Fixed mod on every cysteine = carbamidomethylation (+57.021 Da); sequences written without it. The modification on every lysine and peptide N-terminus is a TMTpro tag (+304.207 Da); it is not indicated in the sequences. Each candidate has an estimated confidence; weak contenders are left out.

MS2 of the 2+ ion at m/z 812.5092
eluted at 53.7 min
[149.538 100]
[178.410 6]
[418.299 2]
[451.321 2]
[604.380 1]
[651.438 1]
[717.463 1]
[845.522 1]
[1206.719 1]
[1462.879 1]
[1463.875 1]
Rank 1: LWLQQSIK (confidence 90%)
Mods: only the fixed ones | Calculated monoisotopic mass: 1623.0005 Da | Share of listed intensity explained: 9% | Cleavages seen: 6 of 7 | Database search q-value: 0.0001 | Measured neutral mass: 1623.004 Da
Ion assignments:
  418.299 b1
  451.321 y1
  604.380 b2
  1206.719 y7
  651.438 y3
  717.463 b3
  845.522 b4

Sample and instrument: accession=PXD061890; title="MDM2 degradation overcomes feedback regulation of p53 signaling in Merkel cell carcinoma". In terms of species, the sample is from Homo sapiens. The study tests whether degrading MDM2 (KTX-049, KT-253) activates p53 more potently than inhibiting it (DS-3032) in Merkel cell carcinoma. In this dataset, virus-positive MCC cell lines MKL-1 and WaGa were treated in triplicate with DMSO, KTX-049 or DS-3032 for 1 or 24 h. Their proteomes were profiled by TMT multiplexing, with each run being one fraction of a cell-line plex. enzyme=trypsin. Instrument: Orbitrap Fusion Lumos; fragmentation: HCD.